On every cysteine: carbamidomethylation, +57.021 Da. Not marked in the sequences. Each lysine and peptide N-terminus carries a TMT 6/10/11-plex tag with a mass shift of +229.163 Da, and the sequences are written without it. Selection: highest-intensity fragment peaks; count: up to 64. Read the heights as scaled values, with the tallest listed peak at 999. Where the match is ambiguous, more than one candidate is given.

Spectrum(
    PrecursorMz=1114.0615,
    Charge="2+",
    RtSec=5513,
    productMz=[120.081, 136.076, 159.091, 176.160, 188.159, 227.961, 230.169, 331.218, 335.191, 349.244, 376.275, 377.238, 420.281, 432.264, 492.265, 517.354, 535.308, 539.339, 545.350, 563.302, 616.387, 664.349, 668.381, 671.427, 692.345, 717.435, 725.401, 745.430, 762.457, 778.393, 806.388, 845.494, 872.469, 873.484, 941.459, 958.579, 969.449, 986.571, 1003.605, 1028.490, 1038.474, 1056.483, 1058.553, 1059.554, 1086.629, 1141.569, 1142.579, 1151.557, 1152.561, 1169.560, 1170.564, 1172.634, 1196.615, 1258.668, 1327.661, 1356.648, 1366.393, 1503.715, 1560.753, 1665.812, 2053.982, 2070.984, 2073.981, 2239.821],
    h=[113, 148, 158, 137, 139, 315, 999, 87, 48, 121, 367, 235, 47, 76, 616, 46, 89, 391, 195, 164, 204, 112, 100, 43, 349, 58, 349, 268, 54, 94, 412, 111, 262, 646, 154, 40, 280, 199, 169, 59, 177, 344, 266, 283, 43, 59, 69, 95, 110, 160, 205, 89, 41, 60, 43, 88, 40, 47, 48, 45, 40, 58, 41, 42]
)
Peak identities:
y1	376.275
y2	539.339
y3	668.381
y4	725.401
y5	872.469
y6	1058.553
y8	1258.668
b1	377.238
b2	492.265
b3	563.302
b4	692.345
b5	806.388
b6	969.449
b7	1056.483
b8	1169.560
b7-H2O	1038.474
b8-H2O	1151.557
a1	349.244
a3	535.308
a4	664.349
a5	778.393
a6	941.459
a7	1028.490
a8	1141.569
imm. F	120.081
imm. Y	136.076
imm. W	159.091
whole tag	230.169
y6 iso1	1059.554
a8 iso1	1142.579
b8-H2O iso1	1152.561
b8 iso1	1170.564
Putative IDs:
1) FDAENYSIWFGEYK | secure
PTMs: only the fixed ones | Elemental formula: C101[13C]8H149N19[15N]2O29 | Monoisotopic mass: 2226.1039 Da | Precursor error: +2.0 ppm | Bonds covered: 13 of 13 | Source protein: Elongation factor 1-gamma (eEF1gamma, Q9NJH0) | Residues: 309-322 | Species: Drosophila melanogaster

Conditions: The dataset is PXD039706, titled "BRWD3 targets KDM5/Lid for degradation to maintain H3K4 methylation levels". Source organism: Drosophila melanogaster. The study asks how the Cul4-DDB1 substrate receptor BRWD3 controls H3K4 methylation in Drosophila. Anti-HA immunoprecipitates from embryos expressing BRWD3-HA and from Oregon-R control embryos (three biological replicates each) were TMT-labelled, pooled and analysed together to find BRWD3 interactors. Sample details: material: embryos; time: 18-24 h after egg laying; extract: anti-HA immunoprecipitation; mixed conditions: BRWD3-HA IP and Oregon-R control IP, 3 replicates each. Protease: trypsin. Spectra from Orbitrap Fusion, fragmentation method HCD.